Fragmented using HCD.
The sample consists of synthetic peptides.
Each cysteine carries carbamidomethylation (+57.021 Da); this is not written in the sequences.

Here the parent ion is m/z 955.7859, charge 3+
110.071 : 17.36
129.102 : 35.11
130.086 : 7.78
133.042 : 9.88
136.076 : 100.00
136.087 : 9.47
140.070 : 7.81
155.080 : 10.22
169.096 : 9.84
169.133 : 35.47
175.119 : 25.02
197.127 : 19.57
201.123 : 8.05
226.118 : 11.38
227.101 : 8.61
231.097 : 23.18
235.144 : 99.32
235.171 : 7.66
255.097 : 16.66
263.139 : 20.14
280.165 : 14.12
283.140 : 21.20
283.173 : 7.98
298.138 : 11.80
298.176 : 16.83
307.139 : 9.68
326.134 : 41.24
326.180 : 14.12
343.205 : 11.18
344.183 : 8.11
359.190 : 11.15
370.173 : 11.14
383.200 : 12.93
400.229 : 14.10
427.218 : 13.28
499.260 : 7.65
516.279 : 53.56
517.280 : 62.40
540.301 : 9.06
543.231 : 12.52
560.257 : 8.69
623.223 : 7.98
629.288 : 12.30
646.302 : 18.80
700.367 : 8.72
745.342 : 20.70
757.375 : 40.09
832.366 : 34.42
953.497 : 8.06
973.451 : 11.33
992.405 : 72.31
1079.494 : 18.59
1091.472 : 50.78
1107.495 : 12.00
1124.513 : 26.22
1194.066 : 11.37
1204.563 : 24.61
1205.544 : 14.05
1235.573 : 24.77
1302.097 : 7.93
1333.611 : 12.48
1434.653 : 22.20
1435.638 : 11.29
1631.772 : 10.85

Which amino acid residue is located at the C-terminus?
Arginine (R)

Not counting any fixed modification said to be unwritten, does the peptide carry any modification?
No, none to report.

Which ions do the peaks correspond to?
immonium C(cam) 133.042, immonium Y 136.076, int. GP 155.080, int. PA 169.096, int. PV-CO 169.133, y1+ 175.119, int. PV 197.127, int. VT 201.123, int. GPA 226.118, int. TE 231.097, a2+ 235.144, b2+ 263.139, int. PVT-H2O 280.165, int. PVT 298.176, y3-NH3+ 326.180, y3+ 343.205, int. TEL 344.183, y4-NH3+ 383.200, y4+ 400.229, int. PVTE 427.218, int. PVTEL 540.301, y5-NH3+ 543.231, y5+ 560.257, y7+ 745.342, y8+ 832.366, y9+ 992.405, a10+ 1079.494, y10+ 1091.472, b10+ 1107.495, y22++ 1194.066, y11+ 1204.563, b11+ 1235.573, y24++ 1302.097, y12+ 1333.611, y13+ 1434.653

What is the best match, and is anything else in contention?
YVTDGPCRSAKPVTELVCSGQCGPAR
Confidence: 99%
Could also be: nothing close

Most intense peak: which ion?
Ion immonium Y is the peak at m/z 136.076: the immonium ion of tyrosine.

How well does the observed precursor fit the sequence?
Calculated m/z: 955.7862; error: -0.3 ppm.

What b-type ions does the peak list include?
b2, b10 and b11.

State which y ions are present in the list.
y1, y3, y4, y5, y7, y8, y9, y10, y11, y12, y13, y22 and y24.